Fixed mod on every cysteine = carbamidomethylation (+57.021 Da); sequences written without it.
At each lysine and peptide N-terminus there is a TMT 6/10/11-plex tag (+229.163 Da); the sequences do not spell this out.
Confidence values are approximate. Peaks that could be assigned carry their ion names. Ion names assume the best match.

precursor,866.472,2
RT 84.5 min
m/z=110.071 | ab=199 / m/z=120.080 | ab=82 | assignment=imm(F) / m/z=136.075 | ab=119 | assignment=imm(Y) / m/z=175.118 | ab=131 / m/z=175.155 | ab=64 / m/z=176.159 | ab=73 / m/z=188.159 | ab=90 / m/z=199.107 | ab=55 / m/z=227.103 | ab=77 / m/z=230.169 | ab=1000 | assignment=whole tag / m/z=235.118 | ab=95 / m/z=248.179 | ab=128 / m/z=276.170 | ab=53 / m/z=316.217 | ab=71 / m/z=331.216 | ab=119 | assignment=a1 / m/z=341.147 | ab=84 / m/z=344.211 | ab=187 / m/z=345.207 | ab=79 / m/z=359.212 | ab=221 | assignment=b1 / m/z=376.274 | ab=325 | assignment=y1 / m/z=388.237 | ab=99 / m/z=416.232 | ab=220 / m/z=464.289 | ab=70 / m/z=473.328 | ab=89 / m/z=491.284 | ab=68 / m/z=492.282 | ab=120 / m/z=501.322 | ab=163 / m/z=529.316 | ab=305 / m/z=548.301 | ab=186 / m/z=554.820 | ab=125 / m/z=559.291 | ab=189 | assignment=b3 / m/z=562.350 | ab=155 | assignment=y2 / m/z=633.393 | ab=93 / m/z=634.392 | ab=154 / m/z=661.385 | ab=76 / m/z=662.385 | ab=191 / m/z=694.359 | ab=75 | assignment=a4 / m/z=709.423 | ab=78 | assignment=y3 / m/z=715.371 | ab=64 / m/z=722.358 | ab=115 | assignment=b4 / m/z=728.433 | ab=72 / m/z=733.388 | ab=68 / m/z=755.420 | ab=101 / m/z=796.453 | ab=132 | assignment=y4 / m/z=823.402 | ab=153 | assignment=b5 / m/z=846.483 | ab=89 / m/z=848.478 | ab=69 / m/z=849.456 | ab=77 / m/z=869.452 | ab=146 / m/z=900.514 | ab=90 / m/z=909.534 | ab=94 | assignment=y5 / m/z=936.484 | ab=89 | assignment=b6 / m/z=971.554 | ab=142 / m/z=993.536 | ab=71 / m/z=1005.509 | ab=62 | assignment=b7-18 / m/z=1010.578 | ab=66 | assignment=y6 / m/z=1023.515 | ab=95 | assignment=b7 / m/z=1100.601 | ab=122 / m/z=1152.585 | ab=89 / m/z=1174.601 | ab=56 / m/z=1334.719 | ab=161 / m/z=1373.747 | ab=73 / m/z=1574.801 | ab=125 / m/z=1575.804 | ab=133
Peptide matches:
- EAEYTLSFWK - 0.99
Mods: only the fixed ones; Intensity explained: 38%; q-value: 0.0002; Source protein: Alsin (Als2, Q920R0); Protein positions: 882-891; Organism: Mus musculus; Order taken from the database: A2-E3

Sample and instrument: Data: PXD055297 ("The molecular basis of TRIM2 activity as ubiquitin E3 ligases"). The study's record names Homo sapiens and Mus musculus. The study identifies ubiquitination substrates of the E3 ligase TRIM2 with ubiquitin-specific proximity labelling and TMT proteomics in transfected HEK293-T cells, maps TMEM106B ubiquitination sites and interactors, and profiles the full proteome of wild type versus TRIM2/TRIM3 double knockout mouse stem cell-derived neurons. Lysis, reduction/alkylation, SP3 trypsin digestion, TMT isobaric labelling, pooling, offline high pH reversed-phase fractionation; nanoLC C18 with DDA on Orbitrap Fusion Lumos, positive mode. Experimental condition: method: TMT isobaric labelling, high pH reversed-phase fractionation, nanoLC-MS/MS DDA; fraction: fraction 3. Enzymatic digestion was performed using trypsin. Fragmentation | HCD.